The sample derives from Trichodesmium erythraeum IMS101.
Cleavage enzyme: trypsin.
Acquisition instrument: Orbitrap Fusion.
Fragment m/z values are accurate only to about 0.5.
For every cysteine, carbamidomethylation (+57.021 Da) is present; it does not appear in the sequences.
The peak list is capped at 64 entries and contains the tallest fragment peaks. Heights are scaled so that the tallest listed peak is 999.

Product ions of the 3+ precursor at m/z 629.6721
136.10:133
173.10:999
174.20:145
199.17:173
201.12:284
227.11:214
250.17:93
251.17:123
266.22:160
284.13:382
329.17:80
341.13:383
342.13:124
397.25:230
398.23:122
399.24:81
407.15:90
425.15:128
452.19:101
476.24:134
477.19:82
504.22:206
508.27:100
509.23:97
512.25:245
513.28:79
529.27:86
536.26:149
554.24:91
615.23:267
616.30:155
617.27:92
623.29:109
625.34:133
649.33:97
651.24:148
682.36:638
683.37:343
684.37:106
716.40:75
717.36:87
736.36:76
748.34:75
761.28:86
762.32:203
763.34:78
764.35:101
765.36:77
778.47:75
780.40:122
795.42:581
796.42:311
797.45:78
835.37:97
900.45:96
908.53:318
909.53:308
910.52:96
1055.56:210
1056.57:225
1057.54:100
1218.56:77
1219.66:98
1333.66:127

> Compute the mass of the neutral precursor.
Subtract 1.00728 from the m/z and multiply the result by 3: 1885.994 Da.

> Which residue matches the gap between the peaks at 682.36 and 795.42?
Observed difference: 113.06. Matching residue: leucine or isoleucine (L/I). Residue mass: 113.08.

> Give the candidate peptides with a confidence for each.
SLQPENYFLLGIDLHK
Confidence: 0.99

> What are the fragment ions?
136.10 imm(Y), 173.10 a2, 199.17 y3^2, 201.12 b2, 266.22 y2-18, 284.13 y2, 329.17 b3, 397.25 y3, 407.15 y10^3, 512.25 y4, 513.28 y4 M+1, 625.34 y5, 651.24 b6-18, 682.36 y6, 683.37 y6 M+1, 778.47 y7-17, 780.40 y13^2, 795.42 y7, 796.42 y7 M+1, 900.45 y15^2, 908.53 y8, 1055.56 y9, 1218.56 y10

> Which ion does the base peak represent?
You are looking at a2 at m/z 173.10, which corresponds to the first 2 residues (SL), charge 1+, minus CO.

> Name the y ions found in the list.
y2, y3, y4, y5, y6, y7, y8, y9, y10, y13 and y15.

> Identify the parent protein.
Histidine-specific methyltransferase SAM-dependent domain-containing protein (Tery_0089, Q11A79), residues 185 to 200.

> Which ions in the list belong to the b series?
b2 and b3.